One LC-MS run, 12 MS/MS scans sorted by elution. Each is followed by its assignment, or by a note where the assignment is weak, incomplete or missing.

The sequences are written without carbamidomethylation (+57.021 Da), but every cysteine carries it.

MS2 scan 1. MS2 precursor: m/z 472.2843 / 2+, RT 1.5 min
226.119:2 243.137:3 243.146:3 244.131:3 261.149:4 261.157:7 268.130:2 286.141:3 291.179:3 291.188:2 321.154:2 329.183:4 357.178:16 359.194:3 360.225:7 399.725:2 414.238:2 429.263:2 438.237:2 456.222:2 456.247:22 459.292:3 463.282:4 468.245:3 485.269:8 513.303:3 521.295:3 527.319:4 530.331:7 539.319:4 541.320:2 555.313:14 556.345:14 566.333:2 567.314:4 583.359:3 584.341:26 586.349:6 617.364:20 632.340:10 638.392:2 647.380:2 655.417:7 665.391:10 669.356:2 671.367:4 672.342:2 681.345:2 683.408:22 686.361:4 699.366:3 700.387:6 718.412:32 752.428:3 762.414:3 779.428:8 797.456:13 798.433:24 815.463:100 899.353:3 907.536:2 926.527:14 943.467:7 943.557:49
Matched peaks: 243.14 is b(2) | 243.15 is y(2)-18 | 244.13 is y(2)-17 | 261.16 is y(2) | 329.18 is a(3) | 357.18 is b(3) | 360.23 is y(3) | 459.29 is y(4) | 463.28 is parent-18^2 | 468.25 is b(4)-17 | 485.27 is b(4) | 556.35 is a(5) | 566.33 is b(5)-18 | 567.31 is b(5)-17 | 584.34 is b(5) | 655.42 is a(6) | 665.39 is b(6)-18 | 683.41 is b(6) | 779.43 is b(7)-18 | 797.46 is b(7) | 943.56 is parent
Candidate: EINKVVNK
How sure: 85%
PTMs: none | Cleavages seen: 6 of 7 | Stretches of unproven order: E1-I2

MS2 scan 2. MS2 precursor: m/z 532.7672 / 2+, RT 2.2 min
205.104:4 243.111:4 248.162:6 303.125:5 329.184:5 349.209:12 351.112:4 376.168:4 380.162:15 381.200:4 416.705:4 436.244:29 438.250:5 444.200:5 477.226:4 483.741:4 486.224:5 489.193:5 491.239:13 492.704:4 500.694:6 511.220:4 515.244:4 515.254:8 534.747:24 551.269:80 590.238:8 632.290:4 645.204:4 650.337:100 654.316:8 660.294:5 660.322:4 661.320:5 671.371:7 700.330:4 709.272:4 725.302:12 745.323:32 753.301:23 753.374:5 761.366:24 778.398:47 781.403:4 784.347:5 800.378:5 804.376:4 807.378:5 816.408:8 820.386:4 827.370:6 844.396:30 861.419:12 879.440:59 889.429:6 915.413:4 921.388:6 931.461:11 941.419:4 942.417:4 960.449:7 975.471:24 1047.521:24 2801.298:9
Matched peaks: 248.16 is y(2) | 329.18 is internal TQV | 349.21 is y(3) | 436.24 is y(4) | 551.27 is y(5) | 650.34 is y(6) | 761.37 is y(7)-17 | 778.40 is y(7) | 879.44 is y(8) | 975.47 is y(9)-18
Candidate: ANTQVDSTTK
How sure: 99%
PTMs: none | Cleavages seen: 7 of 9 | Stretches of unproven order: A1-N2, T9-K10

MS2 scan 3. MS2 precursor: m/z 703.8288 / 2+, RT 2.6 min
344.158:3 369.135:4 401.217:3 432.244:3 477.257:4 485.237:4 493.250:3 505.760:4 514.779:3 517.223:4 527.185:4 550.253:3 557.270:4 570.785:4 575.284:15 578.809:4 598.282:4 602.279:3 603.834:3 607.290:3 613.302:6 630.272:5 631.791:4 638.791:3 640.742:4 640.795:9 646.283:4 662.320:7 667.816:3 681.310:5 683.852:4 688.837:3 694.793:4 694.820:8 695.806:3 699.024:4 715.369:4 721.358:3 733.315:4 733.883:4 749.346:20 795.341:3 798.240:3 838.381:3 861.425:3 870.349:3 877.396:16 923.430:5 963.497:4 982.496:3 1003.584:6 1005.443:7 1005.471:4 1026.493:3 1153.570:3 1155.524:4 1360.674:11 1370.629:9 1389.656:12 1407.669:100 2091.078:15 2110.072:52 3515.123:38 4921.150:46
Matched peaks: 557.27 is y(5)-18 | 575.28 is y(5) | 602.28 is y(11)-17^2 | 662.32 is y(6) | 694.82 is parent-18^2 | 749.35 is y(7) | 877.40 is y(8) | 1005.47 is y(9)
Candidate: VSSQQQSSPSSER
How sure: 90%
PTMs: none | Cleavages seen: 5 of 12 | Stretches of unproven order: V1-Q4, P9-R13

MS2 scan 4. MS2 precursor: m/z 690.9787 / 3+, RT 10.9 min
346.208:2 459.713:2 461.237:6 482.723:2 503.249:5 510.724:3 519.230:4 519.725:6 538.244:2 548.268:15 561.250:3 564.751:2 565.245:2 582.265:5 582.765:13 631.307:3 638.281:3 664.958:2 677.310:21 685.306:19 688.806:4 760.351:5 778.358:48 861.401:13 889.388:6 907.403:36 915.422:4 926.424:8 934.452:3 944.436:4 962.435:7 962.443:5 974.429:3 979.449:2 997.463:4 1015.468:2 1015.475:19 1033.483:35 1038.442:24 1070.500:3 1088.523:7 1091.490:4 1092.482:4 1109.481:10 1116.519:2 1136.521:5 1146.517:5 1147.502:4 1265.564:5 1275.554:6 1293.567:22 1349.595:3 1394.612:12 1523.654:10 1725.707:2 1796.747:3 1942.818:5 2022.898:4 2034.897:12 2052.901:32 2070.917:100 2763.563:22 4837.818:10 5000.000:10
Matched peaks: 346.21 is y(3) | 582.77 is b(11)^2 | 638.28 is b(12)-18^2 | 677.31 is y(6) | 685.31 is parent-17^3 | 688.81 is b(13)-18^2 | 760.35 is y(7)-18 | 778.36 is y(7) | 889.39 is y(8)-18 | 907.40 is y(8) | 1146.52 is b(11)-18 | 1147.50 is b(11)-17 | 1265.56 is a(12) | 1275.55 is b(12)-18 | 1293.57 is b(12) | 1394.61 is b(13) | 1725.71 is b(16) | 1796.75 is b(17) | 1942.82 is y(18) | 2070.92 is parent
Candidate: KGEKSDEATAM(+15.99)ETDSEAQK
How sure: 90%
PTMs: oxidation on M11 | Cleavages seen: 6 of 18 | Stretches of unproven order: G2-M11, D14-E16, Q18-K19

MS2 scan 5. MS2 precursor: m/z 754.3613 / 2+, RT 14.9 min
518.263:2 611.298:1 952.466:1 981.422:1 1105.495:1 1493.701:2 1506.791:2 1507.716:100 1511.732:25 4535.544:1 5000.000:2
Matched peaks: 518.26 is y(4) | 981.42 is y(9) | 1105.50 is b(10) | 1507.72 is parent
Candidate: IRQEGYAGDDEVR
How sure: 90%
PTMs: none | Cleavages seen: 3 of 12 | Stretches of unproven order: I1-E4, G5-D9, E11-R13

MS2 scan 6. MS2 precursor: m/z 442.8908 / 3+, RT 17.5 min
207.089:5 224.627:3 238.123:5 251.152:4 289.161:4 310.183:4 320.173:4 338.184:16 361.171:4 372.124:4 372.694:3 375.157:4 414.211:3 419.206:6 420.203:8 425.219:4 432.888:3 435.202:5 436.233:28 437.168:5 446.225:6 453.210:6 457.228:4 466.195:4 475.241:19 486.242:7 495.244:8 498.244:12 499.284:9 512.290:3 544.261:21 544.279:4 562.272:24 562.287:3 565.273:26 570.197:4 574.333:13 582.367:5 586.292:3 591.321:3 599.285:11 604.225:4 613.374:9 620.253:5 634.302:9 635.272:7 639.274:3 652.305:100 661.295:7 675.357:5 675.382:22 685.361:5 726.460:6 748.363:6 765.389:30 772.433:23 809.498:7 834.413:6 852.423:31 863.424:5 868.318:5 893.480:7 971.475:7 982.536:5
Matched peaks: nothing assigned
Candidate: no reliable match

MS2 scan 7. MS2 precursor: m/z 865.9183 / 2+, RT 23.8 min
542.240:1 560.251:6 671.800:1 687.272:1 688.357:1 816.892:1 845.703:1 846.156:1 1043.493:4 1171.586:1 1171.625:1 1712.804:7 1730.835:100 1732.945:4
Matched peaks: 542.24 is b(5)-18 | 560.25 is b(5) | 688.36 is b(6) | 1043.49 is y(9) | 1171.59 is y(10) | 1730.84 is parent
Candidate: CASQLKPECTLGPNR
How sure: 60%

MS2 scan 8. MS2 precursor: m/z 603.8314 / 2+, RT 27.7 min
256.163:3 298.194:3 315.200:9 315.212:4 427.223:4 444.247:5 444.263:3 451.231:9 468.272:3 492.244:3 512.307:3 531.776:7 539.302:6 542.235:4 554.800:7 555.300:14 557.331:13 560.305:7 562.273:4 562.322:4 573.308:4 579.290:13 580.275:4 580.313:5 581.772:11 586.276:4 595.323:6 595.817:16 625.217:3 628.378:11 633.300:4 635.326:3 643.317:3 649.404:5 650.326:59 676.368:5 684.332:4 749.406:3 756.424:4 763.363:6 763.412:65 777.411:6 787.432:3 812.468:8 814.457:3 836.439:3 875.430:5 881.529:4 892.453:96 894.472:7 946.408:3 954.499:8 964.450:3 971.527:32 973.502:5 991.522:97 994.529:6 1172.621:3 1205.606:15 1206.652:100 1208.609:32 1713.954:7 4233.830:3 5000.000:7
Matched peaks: 315.20 is b(3) | 427.22 is b(4)-17 | 444.25 is b(4) | 557.33 is b(5) | 560.31 is y(9)^2 | 595.32 is parent-17^2 | 633.30 is y(5)-17 | 650.33 is y(5) | 763.41 is y(6) | 875.43 is y(7)-17 | 892.45 is y(7) | 973.50 is y(8)-18 | 991.52 is y(8) | 1206.65 is parent
Candidate: SKVELTRDMK
How sure: 95%
PTMs: none | Cleavages seen: 5 of 9 | Protein: RTA1-like protein (EDS130_LOCUS36186, A0A815L6F5) | Stretches of unproven order: T6-K10

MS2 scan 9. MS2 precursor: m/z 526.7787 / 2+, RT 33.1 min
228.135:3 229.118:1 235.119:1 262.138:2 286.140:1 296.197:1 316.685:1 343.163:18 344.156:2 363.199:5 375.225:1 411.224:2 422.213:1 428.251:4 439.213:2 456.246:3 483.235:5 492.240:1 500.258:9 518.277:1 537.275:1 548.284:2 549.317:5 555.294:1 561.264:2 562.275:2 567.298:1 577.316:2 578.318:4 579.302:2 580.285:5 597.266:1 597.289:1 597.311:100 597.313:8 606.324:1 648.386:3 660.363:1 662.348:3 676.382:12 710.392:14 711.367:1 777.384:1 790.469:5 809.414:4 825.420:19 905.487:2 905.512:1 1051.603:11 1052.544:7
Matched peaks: nothing assigned
Candidate: no peptide assigned

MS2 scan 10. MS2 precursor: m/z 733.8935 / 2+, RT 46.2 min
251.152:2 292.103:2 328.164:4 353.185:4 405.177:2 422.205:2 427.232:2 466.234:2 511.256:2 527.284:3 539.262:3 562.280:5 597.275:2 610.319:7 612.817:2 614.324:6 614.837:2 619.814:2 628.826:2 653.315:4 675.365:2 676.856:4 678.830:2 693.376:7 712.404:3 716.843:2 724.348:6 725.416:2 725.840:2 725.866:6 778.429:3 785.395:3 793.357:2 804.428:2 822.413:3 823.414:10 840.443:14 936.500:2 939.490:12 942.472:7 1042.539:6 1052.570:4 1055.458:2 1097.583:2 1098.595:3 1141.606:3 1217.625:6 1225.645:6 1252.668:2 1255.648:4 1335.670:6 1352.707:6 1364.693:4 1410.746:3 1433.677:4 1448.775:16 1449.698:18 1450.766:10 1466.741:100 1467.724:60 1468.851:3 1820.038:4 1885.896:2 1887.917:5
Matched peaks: 353.19 is b(3)-17 | 511.26 is b(5)-17 | 610.32 is b(6)-17 | 675.37 is y(7)-18 | 693.38 is y(7) | 823.41 is y(8)-17 | 840.44 is y(8) | 1097.58 is y(11) | 1098.60 is y(11) M+1 | 1225.65 is y(12)
Candidate: QLQSAVFSSGLTTK
How sure: 80%

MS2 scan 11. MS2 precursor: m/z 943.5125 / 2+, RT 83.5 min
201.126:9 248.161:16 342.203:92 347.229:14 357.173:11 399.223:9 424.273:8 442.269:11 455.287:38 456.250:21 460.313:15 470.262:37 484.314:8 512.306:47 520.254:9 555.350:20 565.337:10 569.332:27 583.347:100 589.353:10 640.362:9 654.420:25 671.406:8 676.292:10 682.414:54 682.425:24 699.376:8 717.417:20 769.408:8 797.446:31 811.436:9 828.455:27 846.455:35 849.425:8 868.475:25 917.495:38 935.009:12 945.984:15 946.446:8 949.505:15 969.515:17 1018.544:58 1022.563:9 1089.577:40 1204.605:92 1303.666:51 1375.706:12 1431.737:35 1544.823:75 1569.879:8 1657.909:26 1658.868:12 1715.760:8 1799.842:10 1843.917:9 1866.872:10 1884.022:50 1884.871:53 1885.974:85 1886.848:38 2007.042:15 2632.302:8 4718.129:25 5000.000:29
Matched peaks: 201.13 is a(2) | 342.20 is b(3) | 347.23 is y(3) | 399.22 is internal IIGD | 455.29 is b(4) | 460.31 is y(4) | 484.31 is a(5) | 512.31 is b(5) | 935.01 is parent-17^2 | 1431.74 is y(13) | 1544.82 is y(14) | 1657.91 is y(15)
Candidate: DIIIGDSHLFAM(+15.99)PISIK
How sure: 70%

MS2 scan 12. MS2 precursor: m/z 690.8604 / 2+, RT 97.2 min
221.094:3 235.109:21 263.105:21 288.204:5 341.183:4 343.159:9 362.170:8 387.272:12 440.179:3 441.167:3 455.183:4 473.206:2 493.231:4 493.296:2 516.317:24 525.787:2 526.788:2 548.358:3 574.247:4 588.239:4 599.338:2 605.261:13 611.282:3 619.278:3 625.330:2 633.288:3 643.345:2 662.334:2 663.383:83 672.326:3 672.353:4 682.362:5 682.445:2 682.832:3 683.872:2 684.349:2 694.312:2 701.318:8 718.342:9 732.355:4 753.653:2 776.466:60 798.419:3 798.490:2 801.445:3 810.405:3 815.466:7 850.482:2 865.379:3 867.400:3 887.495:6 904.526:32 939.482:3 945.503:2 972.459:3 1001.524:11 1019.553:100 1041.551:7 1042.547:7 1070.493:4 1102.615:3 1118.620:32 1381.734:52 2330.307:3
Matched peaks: 235.11 is a(2) | 263.11 is b(2) | 288.20 is y(2) | 362.17 is b(3) | 387.27 is y(3) | 473.21 is b(4)-18 | 619.28 is b(5) | 732.36 is b(6) | 1019.55 is y(8) | 1118.62 is y(9)
Candidate: DFVEQLFDVIR
How sure: 60%

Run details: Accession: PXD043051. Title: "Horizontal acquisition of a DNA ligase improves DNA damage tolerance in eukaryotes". The sample material stems from Adineta vaga. Soluble protein extraction by Dounce lysis, dialysis, FASP tryptic digestion, nanoUHPLC (C18 25 cm) on timsTOF Pro (Bruker) nanoLC-MS/MS. Sample details: material: whole animal soluble protein extract. Proteolytic enzyme: trypsin. The measurements were made on timsTOF Pro.